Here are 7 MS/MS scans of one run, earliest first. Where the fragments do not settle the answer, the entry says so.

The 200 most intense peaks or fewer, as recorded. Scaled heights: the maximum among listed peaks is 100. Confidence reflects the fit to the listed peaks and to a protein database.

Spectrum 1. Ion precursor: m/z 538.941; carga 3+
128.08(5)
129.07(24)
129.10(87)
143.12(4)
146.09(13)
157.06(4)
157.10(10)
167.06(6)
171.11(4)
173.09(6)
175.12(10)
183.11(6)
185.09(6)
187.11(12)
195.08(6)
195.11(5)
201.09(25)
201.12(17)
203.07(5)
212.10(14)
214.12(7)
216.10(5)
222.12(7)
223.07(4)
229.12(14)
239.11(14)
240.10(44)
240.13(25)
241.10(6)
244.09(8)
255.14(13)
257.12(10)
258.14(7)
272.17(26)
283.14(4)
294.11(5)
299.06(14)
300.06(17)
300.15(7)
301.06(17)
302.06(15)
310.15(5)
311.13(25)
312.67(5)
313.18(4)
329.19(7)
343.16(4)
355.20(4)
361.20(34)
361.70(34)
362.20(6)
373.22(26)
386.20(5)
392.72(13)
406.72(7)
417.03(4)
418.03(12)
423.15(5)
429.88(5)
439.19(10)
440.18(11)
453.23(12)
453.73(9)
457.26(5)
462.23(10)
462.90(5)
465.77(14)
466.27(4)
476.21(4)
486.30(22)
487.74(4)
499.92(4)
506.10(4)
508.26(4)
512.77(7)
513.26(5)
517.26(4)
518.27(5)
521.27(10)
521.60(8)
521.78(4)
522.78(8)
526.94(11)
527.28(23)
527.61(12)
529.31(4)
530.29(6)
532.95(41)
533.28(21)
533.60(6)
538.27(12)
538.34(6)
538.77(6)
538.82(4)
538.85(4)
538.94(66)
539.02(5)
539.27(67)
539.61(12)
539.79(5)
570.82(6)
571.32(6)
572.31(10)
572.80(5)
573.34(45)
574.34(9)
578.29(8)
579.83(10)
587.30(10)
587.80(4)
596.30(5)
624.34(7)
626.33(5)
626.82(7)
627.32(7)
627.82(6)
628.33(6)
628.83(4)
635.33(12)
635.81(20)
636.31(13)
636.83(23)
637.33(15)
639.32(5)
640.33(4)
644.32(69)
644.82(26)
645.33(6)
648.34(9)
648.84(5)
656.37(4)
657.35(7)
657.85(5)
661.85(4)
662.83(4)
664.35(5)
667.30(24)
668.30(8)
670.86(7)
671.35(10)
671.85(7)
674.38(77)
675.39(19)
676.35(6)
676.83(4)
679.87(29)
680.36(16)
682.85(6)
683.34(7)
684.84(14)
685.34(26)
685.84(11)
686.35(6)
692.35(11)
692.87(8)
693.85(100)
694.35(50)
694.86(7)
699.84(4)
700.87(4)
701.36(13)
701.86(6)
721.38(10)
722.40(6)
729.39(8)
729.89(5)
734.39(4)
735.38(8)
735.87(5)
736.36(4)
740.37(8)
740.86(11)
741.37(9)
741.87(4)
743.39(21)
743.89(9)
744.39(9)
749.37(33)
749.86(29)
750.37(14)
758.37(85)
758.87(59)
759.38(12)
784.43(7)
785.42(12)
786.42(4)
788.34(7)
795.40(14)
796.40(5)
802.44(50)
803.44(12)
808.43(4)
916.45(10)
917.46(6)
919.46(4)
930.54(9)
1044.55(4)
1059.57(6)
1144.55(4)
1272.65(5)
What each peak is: none made
ID: unassigned

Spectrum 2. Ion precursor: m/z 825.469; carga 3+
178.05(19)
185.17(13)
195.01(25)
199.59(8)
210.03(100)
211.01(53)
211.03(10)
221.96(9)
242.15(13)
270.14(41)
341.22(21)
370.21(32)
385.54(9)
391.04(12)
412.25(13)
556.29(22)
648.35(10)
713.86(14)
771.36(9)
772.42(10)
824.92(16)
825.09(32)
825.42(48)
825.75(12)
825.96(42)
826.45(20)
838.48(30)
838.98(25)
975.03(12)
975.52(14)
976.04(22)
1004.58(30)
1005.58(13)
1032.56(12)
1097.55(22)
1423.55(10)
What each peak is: 185.17 a_2; 242.15 ALG internal; 341.22 b_3; 370.21 QALG internal; 412.25 b_4; 838.48 y_14^2; 838.98 y_14^2+i; 975.03 y_17^2; 975.52 y_17^2+i; 1004.58 y_8; 1005.58 y_8+i
ID: VLQALGSEPIQYAVPVVKYDRK as its M+1 isotope [60%]

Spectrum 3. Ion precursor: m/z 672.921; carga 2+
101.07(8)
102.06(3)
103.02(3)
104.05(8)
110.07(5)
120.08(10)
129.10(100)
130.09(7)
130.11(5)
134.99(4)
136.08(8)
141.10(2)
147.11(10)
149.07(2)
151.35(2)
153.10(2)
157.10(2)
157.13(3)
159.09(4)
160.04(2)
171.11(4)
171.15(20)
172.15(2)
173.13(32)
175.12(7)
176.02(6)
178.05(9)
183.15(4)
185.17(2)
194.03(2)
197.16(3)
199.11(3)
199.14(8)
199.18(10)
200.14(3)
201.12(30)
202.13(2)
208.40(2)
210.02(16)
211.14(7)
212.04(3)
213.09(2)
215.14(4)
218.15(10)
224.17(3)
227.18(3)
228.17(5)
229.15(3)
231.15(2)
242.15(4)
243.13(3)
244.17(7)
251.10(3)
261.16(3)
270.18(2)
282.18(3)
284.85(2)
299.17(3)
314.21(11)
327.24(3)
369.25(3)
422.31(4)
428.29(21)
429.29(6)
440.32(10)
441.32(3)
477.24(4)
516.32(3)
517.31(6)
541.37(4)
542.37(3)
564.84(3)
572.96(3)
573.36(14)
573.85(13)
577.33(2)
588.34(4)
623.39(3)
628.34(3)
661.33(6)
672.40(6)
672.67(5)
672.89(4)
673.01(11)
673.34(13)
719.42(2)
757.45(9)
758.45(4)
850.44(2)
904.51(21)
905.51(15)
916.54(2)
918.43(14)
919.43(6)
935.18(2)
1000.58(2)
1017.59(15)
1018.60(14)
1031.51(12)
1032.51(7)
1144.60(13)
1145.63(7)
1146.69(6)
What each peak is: 102.06 E immonium; 120.08 F immonium; 129.10 y_1-18; 130.09 y_1-17; 130.11 y_1-18+i; 147.11 y_1; 171.15 a_2; 172.15 a_2+i; 199.14 b_2; 200.14 y_2-18; 201.12 y_2-17; 202.13 y_2-17+i; 218.15 y_2; 282.18 PLA internal; 314.21 y_3-17; 327.24 b_3; 422.31 b_4-18; 428.29 y_4; 429.29 y_4+i; 440.32 b_4; 441.32 b_4+i; 541.37 y_5; 542.37 y_5+i; 564.84 y_10-17^2; 757.45 y_7; 758.45 y_7+i; 904.51 y_8; 905.51 y_8+i; 916.54 b_8; 1000.58 y_9-17; 1017.59 y_9; 1018.60 y_9+i
ID: VVKLFSELPLAK as its M+1 isotope [99%]
Modifications: none; Chemical formula: C65H110N14O16

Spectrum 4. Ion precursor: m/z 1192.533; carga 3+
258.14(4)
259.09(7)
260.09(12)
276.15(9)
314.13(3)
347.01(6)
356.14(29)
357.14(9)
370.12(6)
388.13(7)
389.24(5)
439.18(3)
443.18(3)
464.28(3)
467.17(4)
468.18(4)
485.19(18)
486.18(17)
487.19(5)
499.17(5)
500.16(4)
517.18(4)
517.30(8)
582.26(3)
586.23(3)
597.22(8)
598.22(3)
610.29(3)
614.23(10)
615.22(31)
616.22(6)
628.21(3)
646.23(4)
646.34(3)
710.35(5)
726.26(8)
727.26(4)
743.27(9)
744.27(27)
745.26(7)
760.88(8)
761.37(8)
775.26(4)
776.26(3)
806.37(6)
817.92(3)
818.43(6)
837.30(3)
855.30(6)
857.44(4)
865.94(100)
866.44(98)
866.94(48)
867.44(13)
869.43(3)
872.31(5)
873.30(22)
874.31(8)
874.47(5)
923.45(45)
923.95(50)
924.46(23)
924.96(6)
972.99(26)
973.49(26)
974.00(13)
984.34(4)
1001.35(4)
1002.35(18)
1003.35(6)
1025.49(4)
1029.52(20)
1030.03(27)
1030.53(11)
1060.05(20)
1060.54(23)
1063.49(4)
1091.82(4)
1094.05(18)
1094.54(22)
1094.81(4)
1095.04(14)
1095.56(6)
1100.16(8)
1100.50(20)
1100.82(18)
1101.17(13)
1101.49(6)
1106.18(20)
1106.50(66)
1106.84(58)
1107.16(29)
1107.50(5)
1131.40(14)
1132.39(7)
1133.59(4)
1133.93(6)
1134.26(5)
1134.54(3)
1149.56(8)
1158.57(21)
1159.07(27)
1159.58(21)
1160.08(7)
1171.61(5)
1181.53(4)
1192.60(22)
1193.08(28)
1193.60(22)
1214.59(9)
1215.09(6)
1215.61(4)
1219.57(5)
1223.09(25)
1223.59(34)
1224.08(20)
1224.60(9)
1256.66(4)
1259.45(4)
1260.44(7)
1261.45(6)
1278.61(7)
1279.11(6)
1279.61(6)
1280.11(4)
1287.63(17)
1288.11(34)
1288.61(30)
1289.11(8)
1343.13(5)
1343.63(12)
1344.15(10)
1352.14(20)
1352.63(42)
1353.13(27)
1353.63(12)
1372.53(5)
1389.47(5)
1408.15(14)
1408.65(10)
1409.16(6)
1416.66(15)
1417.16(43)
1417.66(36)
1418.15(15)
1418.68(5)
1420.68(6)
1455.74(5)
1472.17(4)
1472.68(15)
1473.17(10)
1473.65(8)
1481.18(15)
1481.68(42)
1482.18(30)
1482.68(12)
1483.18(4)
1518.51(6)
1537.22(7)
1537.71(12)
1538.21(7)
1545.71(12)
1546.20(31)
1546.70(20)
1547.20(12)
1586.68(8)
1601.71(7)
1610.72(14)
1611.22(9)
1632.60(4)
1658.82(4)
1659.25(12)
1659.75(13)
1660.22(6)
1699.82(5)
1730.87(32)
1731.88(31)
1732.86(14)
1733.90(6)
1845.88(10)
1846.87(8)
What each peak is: 258.14 y_2-18; 259.09 EE internal; 260.09 b_3; 276.15 y_2; 356.14 PEE internal; 370.12 EEE-18 internal; 388.13 EEE internal; 389.24 y_3; 485.19 PEEE internal; 486.18 b_5; 487.19 b_5+i; 517.18 EEEE internal; 517.30 y_4; 597.22 b_6-18; 598.22 b_6-18+i; 610.29 y_9^2; 614.23 PEEEE internal; 615.22 b_6; 616.22 b_6+i; 646.34 y_5; 710.35 y_11^2; 726.26 b_7-18; 727.26 b_7-18+i; 743.27 PEEEEE internal; 744.27 b_7; 745.26 b_7+i; 760.88 y_12^2; 761.37 y_12^2+i; 806.37 y_6; 855.30 b_8-18; 857.44 y_14-17^2; 865.94 y_14^2; 866.44 y_14^2+i; 866.94 y_14^2+2i; 867.44 y_14^2+3i; 873.30 b_8; 874.31 b_8+i; 923.45 y_15^2; 923.95 y_15^2+i; 924.46 y_15^2+2i; 924.96 y_15^2+3i; 972.99 y_16^2; 973.49 y_16^2+i; 984.34 b_9-18; 1002.35 b_9; 1003.35 b_9+i; 1029.52 y_17^2; 1030.03 y_17^2+i; 1030.53 y_17^2+2i; 1094.05 y_18^2; 1094.54 y_18^2+i; 1095.04 y_18^2+2i; 1131.40 b_10; 1149.56 y_19-18^2; 1158.57 y_19^2; 1159.07 y_19^2+i; 1159.58 y_19^2+2i; 1160.08 y_19^2+3i; 1214.59 y_20-17^2; 1215.09 y_20-17^2+i; 1219.57 y_9; 1223.09 y_20^2; 1223.59 y_20^2+i; 1260.44 b_11; 1261.45 b_11+i; 1278.61 y_21-18^2; 1279.11 y_21-18^2+i; 1279.61 y_21-18^2+2i; 1280.11 y_21-18^2+3i; 1287.63 y_21^2; 1343.13 y_22-18^2; 1343.63 y_22-17^2; 1352.14 y_22^2; 1352.63 y_22^2+i; 1353.13 y_22^2+2i; 1353.63 y_22^2+3i; 1389.47 b_12; 1408.15 y_23-17^2; 1408.65 y_23-17^2+i; 1409.16 y_23-17^2+2i; 1416.66 y_23^2; 1417.16 y_23^2+i; 1417.66 y_23^2+2i; 1418.15 y_23^2+3i; 1472.17 y_24-18^2; 1472.68 y_24-17^2; 1473.17 y_24-17^2+i; 1481.18 y_24^2; 1481.68 y_24^2+i; 1482.18 y_24^2+2i; 1482.68 y_24^2+3i; 1518.51 b_13; 1545.71 y_25^2; 1601.71 y_26-17^2; 1730.87 y_14; 1731.88 y_14+i; 1845.88 y_15; 1846.87 y_15+i
ID: SGDPEEEEEEEEELVDPLTTVREQC[Carbamidomethyl]EQLEK [99%]
Modifications: carbamidomethylation on C25; Chemical formula: C146H231N37O65S

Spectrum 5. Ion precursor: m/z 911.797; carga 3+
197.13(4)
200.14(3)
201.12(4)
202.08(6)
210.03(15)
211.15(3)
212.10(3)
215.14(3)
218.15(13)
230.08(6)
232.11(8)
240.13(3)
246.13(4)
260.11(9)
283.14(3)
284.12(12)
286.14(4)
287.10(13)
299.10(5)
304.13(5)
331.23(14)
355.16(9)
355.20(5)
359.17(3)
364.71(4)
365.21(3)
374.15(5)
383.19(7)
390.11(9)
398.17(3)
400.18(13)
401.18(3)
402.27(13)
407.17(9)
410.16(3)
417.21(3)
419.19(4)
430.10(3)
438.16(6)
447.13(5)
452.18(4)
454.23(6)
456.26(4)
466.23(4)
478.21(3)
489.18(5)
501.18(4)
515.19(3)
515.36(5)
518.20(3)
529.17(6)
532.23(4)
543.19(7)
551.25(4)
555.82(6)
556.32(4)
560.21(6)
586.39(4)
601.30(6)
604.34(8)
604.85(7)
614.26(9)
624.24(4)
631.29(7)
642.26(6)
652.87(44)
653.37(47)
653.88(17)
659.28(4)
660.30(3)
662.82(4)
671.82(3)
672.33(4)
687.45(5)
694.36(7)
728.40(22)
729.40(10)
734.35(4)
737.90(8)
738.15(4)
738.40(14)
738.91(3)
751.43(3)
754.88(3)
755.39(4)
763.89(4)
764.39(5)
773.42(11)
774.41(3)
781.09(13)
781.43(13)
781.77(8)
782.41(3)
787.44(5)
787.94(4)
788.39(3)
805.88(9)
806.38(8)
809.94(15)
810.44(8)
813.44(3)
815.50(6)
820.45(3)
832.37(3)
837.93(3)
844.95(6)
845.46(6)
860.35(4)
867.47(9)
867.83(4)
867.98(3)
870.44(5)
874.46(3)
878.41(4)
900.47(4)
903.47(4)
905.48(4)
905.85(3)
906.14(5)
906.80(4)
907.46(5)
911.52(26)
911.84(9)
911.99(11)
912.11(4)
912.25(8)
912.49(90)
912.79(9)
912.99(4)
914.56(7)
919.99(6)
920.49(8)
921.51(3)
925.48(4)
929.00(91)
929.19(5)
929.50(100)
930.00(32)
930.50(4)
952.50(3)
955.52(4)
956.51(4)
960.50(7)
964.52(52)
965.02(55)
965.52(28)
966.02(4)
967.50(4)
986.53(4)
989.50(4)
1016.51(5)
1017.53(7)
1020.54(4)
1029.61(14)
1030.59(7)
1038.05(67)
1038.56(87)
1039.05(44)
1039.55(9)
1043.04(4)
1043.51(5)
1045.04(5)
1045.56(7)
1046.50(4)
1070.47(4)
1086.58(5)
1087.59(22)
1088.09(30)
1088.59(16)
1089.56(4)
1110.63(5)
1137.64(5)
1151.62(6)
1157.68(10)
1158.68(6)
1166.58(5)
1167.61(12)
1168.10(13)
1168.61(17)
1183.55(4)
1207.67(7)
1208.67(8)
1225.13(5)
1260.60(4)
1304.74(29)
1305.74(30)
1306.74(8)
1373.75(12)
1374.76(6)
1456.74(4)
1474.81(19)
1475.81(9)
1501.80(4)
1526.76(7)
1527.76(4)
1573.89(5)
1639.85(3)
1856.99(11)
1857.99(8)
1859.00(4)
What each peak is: 200.14 y_2-18; 201.12 y_2-17; 202.08 NN[Deamidated]-28 internal; 218.15 y_2; 230.08 NN[Deamidated] internal; 232.11 C[Carbamidomethyl]V-28 internal; 240.13 APA internal; 260.11 C[Carbamidomethyl]V internal; 284.12 PAD internal; 286.14 ADV internal; 287.10 GNN[Deamidated] internal; 331.23 y_3; 355.16 APAD internal; 383.19 PADV internal; 390.11 NN[Deamidated]C[Carbamidomethyl] internal; 400.18 b_4; 402.27 y_4; 407.17 C[Carbamidomethyl]VF internal; 447.13 GNN[Deamidated]C[Carbamidomethyl] internal; 478.21 C[Carbamidomethyl]VFA internal; 489.18 NN[Deamidated]C[Carbamidomethyl]V internal; 515.36 y_5; 543.19 b_5-17; 560.21 b_5; 586.39 y_6; 631.29 a_6; 642.26 b_6-17; 659.28 b_6; 687.45 y_7; 737.90 y_14^2; 738.40 y_14^2+i; 738.91 y_14^2+2i; 787.44 y_15^2; 787.94 y_15^2+i; 815.50 y_8; 844.95 y_16^2; 845.46 y_16^2+i; 860.35 b_8-17; 906.14 parent-17^3; 914.56 y_9; 919.99 y_18-18^2; 920.49 y_18-17^2; 929.00 y_18^2; 929.50 y_18^2+i; 930.00 y_18^2+2i; 930.50 y_18^2+3i; 955.52 y_19-18^2; 964.52 y_19^2; 965.02 y_19^2+i; 965.52 y_19^2+2i; 966.02 y_19^2+3i; 1029.61 y_10; 1038.05 y_20^2; 1038.56 y_20^2+i; 1039.05 y_20^2+2i; 1039.55 y_20^2+3i; 1087.59 y_21^2; 1088.09 y_21^2+i; 1088.59 y_21^2+2i; 1157.68 y_11; 1158.68 y_11+i; 1166.58 b_22^2; 1167.61 y_22^2; 1168.10 y_22^2+i; 1168.61 y_22^2+2i; 1225.13 y_23^2; 1373.75 y_13; 1374.76 y_13+i; 1474.81 y_14; 1475.81 y_14+i; 1573.89 y_15; 1856.99 y_18; 1857.99 y_18+i; 1859.00 y_18+2i
ID: LGNN[Deamidated]C[Carbamidomethyl]VFAPADVTSEKDVQTALALAK [50%]; else LGN[Deamidated]NC[Carbamidomethyl]VFAPADVTSEKDVQTALALAK [45%]

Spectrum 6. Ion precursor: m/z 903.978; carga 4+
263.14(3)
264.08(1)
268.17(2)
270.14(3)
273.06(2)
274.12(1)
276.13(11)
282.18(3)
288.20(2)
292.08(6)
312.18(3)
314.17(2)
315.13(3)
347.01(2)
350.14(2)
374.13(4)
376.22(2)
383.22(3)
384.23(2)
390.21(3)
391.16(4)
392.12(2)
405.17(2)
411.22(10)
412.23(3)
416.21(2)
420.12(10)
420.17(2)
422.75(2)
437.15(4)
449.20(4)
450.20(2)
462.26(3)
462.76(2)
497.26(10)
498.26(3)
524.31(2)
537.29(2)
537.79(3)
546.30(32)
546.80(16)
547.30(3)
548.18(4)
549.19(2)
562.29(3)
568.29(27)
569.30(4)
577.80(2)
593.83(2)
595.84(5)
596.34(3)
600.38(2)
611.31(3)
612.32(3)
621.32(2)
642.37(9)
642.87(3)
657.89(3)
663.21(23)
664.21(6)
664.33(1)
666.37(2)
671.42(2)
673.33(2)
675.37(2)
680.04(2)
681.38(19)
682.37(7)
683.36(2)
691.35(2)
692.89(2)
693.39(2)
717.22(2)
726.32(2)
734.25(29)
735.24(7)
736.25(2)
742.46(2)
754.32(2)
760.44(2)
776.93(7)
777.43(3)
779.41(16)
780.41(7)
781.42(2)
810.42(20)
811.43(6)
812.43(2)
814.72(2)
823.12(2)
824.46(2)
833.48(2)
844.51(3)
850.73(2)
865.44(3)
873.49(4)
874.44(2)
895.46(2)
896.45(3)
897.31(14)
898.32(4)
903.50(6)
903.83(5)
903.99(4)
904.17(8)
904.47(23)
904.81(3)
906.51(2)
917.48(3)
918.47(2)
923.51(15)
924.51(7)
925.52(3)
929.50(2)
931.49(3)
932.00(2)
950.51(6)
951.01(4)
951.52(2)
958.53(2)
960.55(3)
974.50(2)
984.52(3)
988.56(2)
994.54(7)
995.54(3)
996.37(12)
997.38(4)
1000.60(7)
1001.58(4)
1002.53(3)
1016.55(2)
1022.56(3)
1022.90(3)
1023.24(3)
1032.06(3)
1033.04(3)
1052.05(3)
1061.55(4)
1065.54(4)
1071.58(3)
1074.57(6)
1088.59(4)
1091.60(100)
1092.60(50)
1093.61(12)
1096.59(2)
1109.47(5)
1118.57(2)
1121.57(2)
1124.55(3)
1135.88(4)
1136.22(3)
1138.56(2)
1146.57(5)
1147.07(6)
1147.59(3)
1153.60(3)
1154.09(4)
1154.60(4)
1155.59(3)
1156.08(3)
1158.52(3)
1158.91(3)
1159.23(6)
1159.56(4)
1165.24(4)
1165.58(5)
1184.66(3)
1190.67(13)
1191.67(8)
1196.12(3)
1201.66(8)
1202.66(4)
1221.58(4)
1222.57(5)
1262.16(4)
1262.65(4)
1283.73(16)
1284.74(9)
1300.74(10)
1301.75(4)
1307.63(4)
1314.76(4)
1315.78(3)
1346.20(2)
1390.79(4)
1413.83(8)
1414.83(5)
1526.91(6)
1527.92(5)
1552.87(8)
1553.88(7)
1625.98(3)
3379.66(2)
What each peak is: 263.14 YV internal; 268.17 VPA internal; 273.06 b_2; 276.13 y_5-17^2; 282.18 PAL internal; 312.18 y_2; 315.13 QDA internal; 376.22 YVL internal; 383.22 y_3; 391.16 FQD internal; 392.12 a_3; 411.22 PALE internal; 412.23 PALE internal+i; 416.21 SSIQ internal; 420.12 b_3; 449.20 DAYV internal; 462.26 y_8^2; 462.76 y_8^2+i; 497.26 y_4; 498.26 y_4+i; 524.31 PALEI internal; 537.29 y_10-18^2; 537.79 y_10-17^2; 546.30 y_10^2; 546.80 y_10^2+i; 547.30 y_10^2+2i; 548.18 b_4; 549.19 b_4+i; 568.29 y_5; 569.30 y_5+i; 595.84 y_11^2; 596.34 y_11^2+i; 663.21 b_5; 664.21 b_5+i; 681.38 y_6; 717.22 b_6-17; 734.25 b_6; 735.24 b_6+i; 736.25 b_6+2i; 810.42 y_7; 811.43 y_7+i; 812.43 y_7+2i; 895.46 b_15-18^2; 897.31 b_7; 898.32 b_7+i; 923.51 y_8; 924.51 y_8+i; 925.52 y_8+2i; 951.52 y_18-17^2; 960.55 y_26^3; 994.54 y_9; 996.37 b_8; 1022.56 y_28^3; 1022.90 y_28^3+i; 1023.24 y_28^3+2i; 1074.57 y_10-17; 1091.60 y_10; 1092.60 y_10+i; 1093.61 y_10+2i; 1109.47 b_9; 1146.57 b_20-18^2; 1147.07 b_20-18^2+i; 1190.67 y_11; 1191.67 y_11+i; 1300.74 y_24-17^2; 1390.79 y_13
ID: C[Pyro-carbamidomethyl]EFQDAYVLLSEKKISSIQSIVPALEIANAHR [70%]

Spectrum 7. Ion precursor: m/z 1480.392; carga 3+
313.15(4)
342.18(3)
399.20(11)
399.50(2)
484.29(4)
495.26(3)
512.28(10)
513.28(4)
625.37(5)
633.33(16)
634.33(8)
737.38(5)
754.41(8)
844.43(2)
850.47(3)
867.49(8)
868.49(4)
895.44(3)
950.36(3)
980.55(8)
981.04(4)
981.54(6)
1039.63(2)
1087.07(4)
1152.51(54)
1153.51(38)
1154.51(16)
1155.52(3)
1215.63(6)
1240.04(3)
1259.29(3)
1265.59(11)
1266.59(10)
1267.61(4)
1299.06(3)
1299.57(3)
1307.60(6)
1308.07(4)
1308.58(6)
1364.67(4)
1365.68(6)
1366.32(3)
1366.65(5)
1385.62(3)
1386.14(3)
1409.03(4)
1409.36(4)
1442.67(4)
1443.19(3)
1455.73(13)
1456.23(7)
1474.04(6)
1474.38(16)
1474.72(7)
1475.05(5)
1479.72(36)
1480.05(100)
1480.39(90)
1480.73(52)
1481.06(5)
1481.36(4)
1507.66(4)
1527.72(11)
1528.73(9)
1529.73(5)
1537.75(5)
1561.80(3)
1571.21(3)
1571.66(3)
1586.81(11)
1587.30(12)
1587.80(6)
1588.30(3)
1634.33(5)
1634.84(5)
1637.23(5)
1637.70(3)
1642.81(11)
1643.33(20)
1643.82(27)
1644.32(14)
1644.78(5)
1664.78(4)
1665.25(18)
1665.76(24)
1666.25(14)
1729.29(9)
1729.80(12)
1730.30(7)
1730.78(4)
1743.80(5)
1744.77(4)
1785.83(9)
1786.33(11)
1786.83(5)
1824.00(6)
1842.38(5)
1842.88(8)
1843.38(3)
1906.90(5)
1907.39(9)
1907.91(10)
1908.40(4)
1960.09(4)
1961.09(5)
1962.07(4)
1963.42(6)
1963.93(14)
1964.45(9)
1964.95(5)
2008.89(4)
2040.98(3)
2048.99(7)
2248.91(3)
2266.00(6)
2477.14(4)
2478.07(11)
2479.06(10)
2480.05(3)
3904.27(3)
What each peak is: 342.18 b_3; 399.20 b_4; 484.29 a_5; 495.26 b_5-17; 512.28 b_5; 625.37 b_6; 633.33 y_6; 634.33 y_6+i; 737.38 b_7-17; 754.41 b_7; 850.47 b_8-17; 867.49 b_8; 868.49 b_8+i; 895.44 y_8; 980.55 b_18^2; 981.04 b_18^2+i; 981.54 b_18^2+2i; 1152.51 y_10; 1153.51 y_10+i; 1154.51 y_10+2i; 1155.52 y_10+3i; 1215.63 b_22^2; 1265.59 y_11; 1266.59 y_11+i; 1267.61 y_11+2i; 1299.06 y_22-18^2; 1299.57 y_22-17^2; 1308.07 y_22^2; 1308.58 y_22^2+i; 1364.67 y_12; 1365.68 y_12+i; 1386.14 y_24^2; 1442.67 y_25^2; 1455.73 b_26^2; 1456.23 b_26^2+i; 1474.04 parent-17^3; 1474.38 parent-17^3+i; 1474.72 parent-17^3+2i; 1475.05 parent-17^3+3i; 1479.72 parent^3; 1480.05 parent^3+i; 1480.39 parent^3+2i; 1480.73 parent^3+3i; 1527.72 y_13; 1528.73 y_13+i; 1529.73 y_13+2i; 1571.21 y_27^2; 1586.81 b_28^2; 1634.33 b_29-18^2; 1634.84 b_29-18^2+i; 1643.33 b_29^2; 1643.82 b_29^2+i; 1644.32 b_29^2+2i; 1665.25 y_29^2; 1665.76 y_29^2+i; 1666.25 y_29^2+2i; 1729.29 y_30^2; 1729.80 y_30^2+i; 1730.30 y_30^2+2i; 1743.80 y_15; 1785.83 y_31^2; 1786.33 y_31^2+i; 1786.83 y_31^2+2i; 1842.38 y_32^2; 1842.88 y_32^2+i; 1843.38 y_32^2+2i; 1906.90 y_16; 1907.91 y_16+i; 1960.09 b_18; 1961.09 b_18+i; 1962.07 b_18+2i; 1963.42 y_34^2; 1963.93 y_34^2+i; 1964.45 y_34^2+2i; 1964.95 y_34^2+3i; 2266.00 y_19; 2478.07 y_21; 2479.06 y_21+i; 2480.05 y_21+2i
ID: NVQGIIEILKGMQELGVHPDQ[Deamidated]ETYTDYVIPC[Carbamidomethyl]FDSVNSAR as its M+2 isotope [90%]
Modifications: deamidation on Q21 and carbamidomethylation on C31; Chemical formula: C194H302N50O65S2

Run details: Organisms in this study: Homo sapiens and Mus musculus. Digested with trypsin. Instrument of acquisition: Q Exactive.